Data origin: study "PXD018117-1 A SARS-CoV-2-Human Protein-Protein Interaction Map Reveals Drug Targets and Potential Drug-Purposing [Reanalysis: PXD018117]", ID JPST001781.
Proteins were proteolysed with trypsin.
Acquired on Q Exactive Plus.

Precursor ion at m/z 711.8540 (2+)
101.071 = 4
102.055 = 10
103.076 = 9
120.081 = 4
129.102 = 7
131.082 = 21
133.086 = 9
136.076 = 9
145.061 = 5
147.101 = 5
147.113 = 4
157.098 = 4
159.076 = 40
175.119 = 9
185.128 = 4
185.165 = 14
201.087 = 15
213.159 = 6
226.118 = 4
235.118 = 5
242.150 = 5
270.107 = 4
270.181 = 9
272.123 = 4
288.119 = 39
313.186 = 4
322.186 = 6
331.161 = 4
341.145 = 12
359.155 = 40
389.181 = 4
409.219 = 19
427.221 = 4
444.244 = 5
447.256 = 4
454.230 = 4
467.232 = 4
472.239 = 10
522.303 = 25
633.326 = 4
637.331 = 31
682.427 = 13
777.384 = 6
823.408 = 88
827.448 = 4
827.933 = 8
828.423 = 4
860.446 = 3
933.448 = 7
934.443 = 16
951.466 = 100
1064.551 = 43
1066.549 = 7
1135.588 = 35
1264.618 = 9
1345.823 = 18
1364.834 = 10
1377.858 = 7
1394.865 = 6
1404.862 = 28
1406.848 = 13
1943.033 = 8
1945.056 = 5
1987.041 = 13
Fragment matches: y7 at 951.466; y6 at 823.408; y8 at 1064.551; b2 at 159.076; b4 at 359.155; b3 at 288.119; y9 at 1135.588; y5 at 637.331; y4 at 522.303; a2 at 131.082; y3 at 409.219; y7-NH3 at 934.443; int. AE at 201.087; b4-H2O at 341.145; b5 at 472.239; E immonium at 102.055; y1 at 175.119; y7-H2O at 933.448; y2 at 322.186; int. LQ at 242.150; a5 at 444.244; b5-H2O at 454.230; int. AEA at 272.123; F immonium at 120.081; Q immonium at 101.071; b3-H2O at 270.107; int. AL at 185.128; int. ALQ at 313.186; y7-H2O++ at 467.232; a4 at 331.161
Plausible peptides:
* SAEALQWDLSFR - 0.99
Elemental formula: C64H95N17O20; Theoretical neutral mass: 1421.6939 Da; Precursor mass error: -0.3 ppm; Intensity explained: 70%; Backbone bonds with an ion: 10 of 11; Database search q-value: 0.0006; Precursor neutral mass: 1421.693 Da; Residues whose order the peaks leave open: S1-A2